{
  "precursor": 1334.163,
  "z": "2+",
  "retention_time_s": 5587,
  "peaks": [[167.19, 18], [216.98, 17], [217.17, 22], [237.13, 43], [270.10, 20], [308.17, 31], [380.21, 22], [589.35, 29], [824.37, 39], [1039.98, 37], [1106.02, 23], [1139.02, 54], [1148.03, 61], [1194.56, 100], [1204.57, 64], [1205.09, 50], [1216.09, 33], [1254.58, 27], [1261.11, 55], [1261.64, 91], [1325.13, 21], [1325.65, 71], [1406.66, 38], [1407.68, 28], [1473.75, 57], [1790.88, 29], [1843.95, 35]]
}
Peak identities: 237.13 [b(2)] | 308.17 [b(3)] | 589.35 [y(5)] | 824.37 [b(7)] | 1039.98 [b(18)++] | 1139.02 [b(20)-H2O++] | 1148.03 [b(20)++] | 1194.56 [b(10)] | 1204.57 [b(21)++] | 1216.09 [y(21)++] | 1261.11 [b(22)++] | 1325.65 [p-NH3++] | 1406.66 [b(12)] | 1473.75 [y(13)] | 1843.95 [y(16)]
Sequence: VHAIQC[+57.0215]DVRDPDMVQNTVSELIK
Certainty: 0.90
PTMs: carbamidomethylation on C6
Elemental formula: C112H187N33O38S2
Intensity explained: 67%
Bond coverage: 9 of 22
Protein match: 2,4-dienoyl-CoA reductase [(3E)-enoyl-CoA-producing], mitochondrial (DECR1, Q16698)
Position in protein: 111-133
Residues whose order the peaks leave open: V1-H2, I4-D7, V8-D10, P11-D12, M13-V18, S19-E20

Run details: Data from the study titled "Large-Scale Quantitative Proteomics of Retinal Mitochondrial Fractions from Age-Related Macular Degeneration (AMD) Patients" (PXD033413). Sample species: Homo sapiens. Sample conditions: material: retinal pigment epithelium, organelle-enriched fraction; clinical group: early AMD (Minnesota Grading System stage 2). The protein sample was treated with trypsin for digestion. The instrument used was Orbitrap Fusion Lumos.